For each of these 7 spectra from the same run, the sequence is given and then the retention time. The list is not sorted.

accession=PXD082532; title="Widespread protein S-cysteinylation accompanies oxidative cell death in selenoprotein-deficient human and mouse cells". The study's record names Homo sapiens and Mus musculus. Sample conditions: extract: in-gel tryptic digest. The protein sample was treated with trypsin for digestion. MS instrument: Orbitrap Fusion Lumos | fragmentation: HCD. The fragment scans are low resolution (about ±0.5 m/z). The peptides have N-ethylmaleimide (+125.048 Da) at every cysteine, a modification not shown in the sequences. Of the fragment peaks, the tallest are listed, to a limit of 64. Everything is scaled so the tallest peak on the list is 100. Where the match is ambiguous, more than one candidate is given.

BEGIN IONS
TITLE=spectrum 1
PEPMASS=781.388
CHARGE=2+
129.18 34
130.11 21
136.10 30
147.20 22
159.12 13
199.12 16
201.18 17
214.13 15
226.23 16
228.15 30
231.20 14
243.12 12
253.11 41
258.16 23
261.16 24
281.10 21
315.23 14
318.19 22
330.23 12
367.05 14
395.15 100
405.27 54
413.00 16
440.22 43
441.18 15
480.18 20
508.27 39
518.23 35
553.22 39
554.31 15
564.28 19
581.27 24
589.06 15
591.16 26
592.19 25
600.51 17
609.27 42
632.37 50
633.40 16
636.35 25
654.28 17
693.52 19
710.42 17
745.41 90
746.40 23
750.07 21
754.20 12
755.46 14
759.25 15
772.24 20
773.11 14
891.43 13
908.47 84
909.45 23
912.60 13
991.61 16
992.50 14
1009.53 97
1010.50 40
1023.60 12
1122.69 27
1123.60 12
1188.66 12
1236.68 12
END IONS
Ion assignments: 147.20 -> y1; 261.16 -> y2; 318.19 -> y3; 405.27 -> y4; 518.23 -> y5; 632.37 -> y6; 745.41 -> y7; 908.47 -> y8; 1009.53 -> y9; 1122.69 -> y10; 1236.68 -> y11; 440.22 -> b3; 553.22 -> b4; 654.28 -> b5; 129.18 -> y1-H2O; 243.12 -> y2-H2O; 891.43 -> y8-NH3; 636.35 -> b5-H2O; 201.18 -> a1; 772.24 -> precursor-H2O 2+; 136.10 -> imm. Y; 441.18 -> b3 M+1; 554.31 -> b4 M+1; 633.40 -> y6 M+1; 746.40 -> y7 M+1; 909.45 -> y8 M+1; 1010.50 -> y9 M+1; 1123.60 -> y10 M+1
Proposed sequence: CPNLTYLNLSGNK 99%
Recorded at 94.2 min

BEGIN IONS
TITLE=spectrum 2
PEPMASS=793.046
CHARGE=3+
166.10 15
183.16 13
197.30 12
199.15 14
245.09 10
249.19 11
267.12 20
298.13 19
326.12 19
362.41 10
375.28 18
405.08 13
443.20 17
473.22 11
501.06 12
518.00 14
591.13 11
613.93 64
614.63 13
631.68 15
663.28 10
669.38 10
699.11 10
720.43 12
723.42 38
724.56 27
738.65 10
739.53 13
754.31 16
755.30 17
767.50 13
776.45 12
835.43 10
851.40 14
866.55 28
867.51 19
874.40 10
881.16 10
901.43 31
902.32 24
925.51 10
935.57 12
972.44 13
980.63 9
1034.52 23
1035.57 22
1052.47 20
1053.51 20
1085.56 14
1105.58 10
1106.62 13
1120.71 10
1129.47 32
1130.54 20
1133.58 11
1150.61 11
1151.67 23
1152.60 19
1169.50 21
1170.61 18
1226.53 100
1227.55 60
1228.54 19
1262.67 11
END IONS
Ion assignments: 375.28 -> y3; 754.31 -> y6; 901.43 -> y7; 1129.47 -> y8; 1226.53 -> y9; 613.93 -> y9 2+; 663.28 -> y10 2+; 767.50 -> b6; 866.55 -> b7; 1052.47 -> b9; 1151.67 -> b10; 473.22 -> y4-NH3; 1034.52 -> b9-H2O; 518.00 -> b9-H2O 2+; 1133.58 -> b10-H2O; 935.57 -> b15-H2O 2+; 867.51 -> b7 M+1; 1130.54 -> y8 M+1; 1152.60 -> b10 M+1; 1227.55 -> y9 M+1
Proposed sequence: KPVVDCVVSVPCFYTDAER 99%
Recorded at 103.8 min

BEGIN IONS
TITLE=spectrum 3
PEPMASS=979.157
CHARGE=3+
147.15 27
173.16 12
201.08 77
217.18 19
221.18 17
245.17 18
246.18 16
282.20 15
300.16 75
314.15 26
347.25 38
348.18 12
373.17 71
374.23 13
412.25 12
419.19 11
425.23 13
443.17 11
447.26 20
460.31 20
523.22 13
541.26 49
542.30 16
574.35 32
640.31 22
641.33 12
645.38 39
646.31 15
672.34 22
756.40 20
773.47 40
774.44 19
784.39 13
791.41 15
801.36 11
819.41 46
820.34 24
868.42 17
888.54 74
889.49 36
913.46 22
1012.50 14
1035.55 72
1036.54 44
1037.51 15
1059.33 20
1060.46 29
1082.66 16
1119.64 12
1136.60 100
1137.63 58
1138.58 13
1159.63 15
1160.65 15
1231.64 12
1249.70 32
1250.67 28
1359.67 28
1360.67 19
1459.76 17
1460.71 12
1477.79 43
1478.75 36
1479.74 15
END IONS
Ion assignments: 147.15 -> y1; 246.18 -> y2; 347.25 -> y3; 460.31 -> y4; 574.35 -> y5; 645.38 -> y6; 773.47 -> y7; 888.54 -> y8; 1035.55 -> y9; 1136.60 -> y10; 1249.70 -> y11; 1477.79 -> y12; 1059.33 -> y19 2+; 201.08 -> b2; 300.16 -> b3; 447.26 -> b4; 819.41 -> b7; 1060.46 -> b10; 1159.63 -> b11; 1359.67 -> b13; 756.40 -> y7-NH3; 1119.64 -> y10-NH3; 1231.64 -> y11-H2O; 1459.76 -> y12-H2O; 282.20 -> b3-H2O; 801.36 -> b7-H2O; 173.16 -> a2; 419.19 -> a4; 791.41 -> a7; 646.31 -> y6 M+1; 774.44 -> y7 M+1; 820.34 -> b7 M+1; 889.49 -> y8 M+1; 1036.54 -> y9 M+1; 1137.63 -> y10 M+1; 1250.67 -> y11 M+1; 1360.67 -> b13 M+1; 1478.75 -> y12 M+1
Proposed sequence: EAVFPFQPGSVAEVCITFDQANLTVK 99%
Recorded at 122.9 min

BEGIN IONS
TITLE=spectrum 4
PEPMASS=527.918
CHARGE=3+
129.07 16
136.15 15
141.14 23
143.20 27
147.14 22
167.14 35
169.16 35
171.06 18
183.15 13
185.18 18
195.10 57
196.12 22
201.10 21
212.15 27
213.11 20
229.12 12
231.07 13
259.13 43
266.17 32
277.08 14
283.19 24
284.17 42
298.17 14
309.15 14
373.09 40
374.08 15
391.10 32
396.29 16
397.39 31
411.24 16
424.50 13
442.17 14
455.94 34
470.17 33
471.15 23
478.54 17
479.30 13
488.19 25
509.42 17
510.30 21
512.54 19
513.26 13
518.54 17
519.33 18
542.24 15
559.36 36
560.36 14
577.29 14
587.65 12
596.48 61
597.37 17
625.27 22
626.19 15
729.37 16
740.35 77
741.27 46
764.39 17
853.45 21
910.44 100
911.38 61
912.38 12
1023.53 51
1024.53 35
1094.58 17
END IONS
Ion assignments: 147.14 -> y1; 284.17 -> y2; 397.39 -> y3; 625.27 -> y4; 740.35 -> y5; 853.45 -> y6; 910.44 -> y7; 455.94 -> y7 2+; 1023.53 -> y8; 512.54 -> y8 2+; 1094.58 -> y9; 596.48 -> y10 2+; 277.08 -> b2; 391.10 -> b3; 488.19 -> b4; 559.36 -> b5; 729.37 -> b7; 129.07 -> y1-H2O; 266.17 -> y2-H2O; 373.09 -> b3-H2O; 542.24 -> b5-NH3; 470.17 -> b4-H2O or b9-H2O 2+; 560.36 -> b5 M+1; 741.27 -> y5 M+1; 911.38 -> y7 M+1; 1024.53 -> y8 M+1
Proposed sequence: EM(+15.99)NPALGIDCLHK 99%
Recorded at 63.7 min

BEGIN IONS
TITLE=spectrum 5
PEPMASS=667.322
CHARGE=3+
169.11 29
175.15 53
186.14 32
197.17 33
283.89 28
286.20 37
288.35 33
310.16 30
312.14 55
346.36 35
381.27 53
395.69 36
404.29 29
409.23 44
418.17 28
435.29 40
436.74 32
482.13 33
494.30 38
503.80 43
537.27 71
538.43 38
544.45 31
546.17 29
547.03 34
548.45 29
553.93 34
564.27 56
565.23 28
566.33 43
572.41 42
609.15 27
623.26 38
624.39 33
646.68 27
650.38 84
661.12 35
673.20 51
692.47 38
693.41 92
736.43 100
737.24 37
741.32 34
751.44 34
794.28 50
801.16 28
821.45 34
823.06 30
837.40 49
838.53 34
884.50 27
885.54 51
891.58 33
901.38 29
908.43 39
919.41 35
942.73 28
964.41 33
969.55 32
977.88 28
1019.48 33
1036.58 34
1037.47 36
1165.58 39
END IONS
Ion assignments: 175.15 -> y1; 288.35 -> y2; 435.29 -> y3; 564.27 -> y4; 693.41 -> y5; 794.28 -> y6; 908.43 -> y7; 1036.58 -> y8; 1165.58 -> y9; 736.43 -> b5; 964.41 -> b7; 547.03 -> b8 2+; 418.17 -> b6 2+ or y3-NH3; 565.23 -> y4 M+1; 737.24 -> b5 M+1
Proposed sequence: CKIEHVEQNTEEFLR 99%
Recorded at 67.2 min

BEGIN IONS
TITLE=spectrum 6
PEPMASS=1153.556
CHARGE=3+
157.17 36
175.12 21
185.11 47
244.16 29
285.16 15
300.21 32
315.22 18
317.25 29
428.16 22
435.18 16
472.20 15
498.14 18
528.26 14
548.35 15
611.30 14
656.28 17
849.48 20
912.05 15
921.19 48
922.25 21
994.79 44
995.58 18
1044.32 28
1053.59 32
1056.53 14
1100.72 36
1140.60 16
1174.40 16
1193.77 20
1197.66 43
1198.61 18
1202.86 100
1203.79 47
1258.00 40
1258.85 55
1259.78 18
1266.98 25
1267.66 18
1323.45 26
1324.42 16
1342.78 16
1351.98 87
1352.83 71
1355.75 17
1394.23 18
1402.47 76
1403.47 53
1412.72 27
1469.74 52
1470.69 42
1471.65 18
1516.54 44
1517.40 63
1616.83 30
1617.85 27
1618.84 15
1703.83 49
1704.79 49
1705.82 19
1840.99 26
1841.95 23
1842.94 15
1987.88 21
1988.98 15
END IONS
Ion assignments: 175.12 -> y1; 435.18 -> y3; 548.35 -> y4; 849.48 -> y7; 1053.59 -> y9; 1140.60 -> y10; 1197.66 -> y11; 1355.75 -> y13; 1412.72 -> y14; 1469.74 -> y15; 1616.83 -> y16; 1703.83 -> y17; 1840.99 -> y18; 921.19 -> y18 2+; 1987.88 -> y19; 994.79 -> y19 2+; 1044.32 -> y20 2+; 1100.72 -> y21 2+; 1174.40 -> y22 2+; 1202.86 -> y23 2+; 1266.98 -> y24 2+; 1323.45 -> y25 2+; 1351.98 -> y26 2+; 1402.47 -> y27 2+; 1516.54 -> y28 2+; 185.11 -> b2; 300.21 -> b3; 428.16 -> b4; 656.28 -> b5; 528.26 -> b9 2+; 912.05 -> y18-H2O 2+; 1193.77 -> y23-H2O 2+; 1342.78 -> y26-H2O 2+; 157.17 -> a2 or y1-H2O; 1198.61 -> y11 M+1; 1470.69 -> y15 M+1; 1617.85 -> y16 M+1; 1704.79 -> y17 M+1; 1841.95 -> y18 M+1; 1988.98 -> y19 M+1
Proposed sequence: LADQCTGLQGFLVFHSFGGGTGSGFTSLLMER 99%
Recorded at 122.9 min

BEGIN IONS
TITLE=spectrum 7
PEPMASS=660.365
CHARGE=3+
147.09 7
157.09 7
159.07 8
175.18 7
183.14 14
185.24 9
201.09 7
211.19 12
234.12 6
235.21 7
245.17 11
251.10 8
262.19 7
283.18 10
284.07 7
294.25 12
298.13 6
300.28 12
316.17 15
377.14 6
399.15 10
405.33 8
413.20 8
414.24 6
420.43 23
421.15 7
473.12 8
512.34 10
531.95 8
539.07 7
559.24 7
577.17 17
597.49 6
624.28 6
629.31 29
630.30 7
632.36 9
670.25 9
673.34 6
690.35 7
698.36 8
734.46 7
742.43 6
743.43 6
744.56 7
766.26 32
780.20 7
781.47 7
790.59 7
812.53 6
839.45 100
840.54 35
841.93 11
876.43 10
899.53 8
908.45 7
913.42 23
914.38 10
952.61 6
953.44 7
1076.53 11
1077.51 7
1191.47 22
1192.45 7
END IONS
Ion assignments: 175.18 -> y1; 629.31 -> y4; 742.43 -> y5; 839.45 -> y6; 420.43 -> y6 2+; 952.61 -> y7; 734.46 -> y11 2+; 185.24 -> b2; 300.28 -> b3; 399.15 -> b4; 512.34 -> b5; 698.36 -> b6; 812.53 -> b7; 899.53 -> b8; 632.36 -> y10-H2O 2+; 159.07 -> imm. W; 630.30 -> y4 M+1
Proposed sequence: LADVLWNSQIPLLICR 99%
Recorded at 122.1 min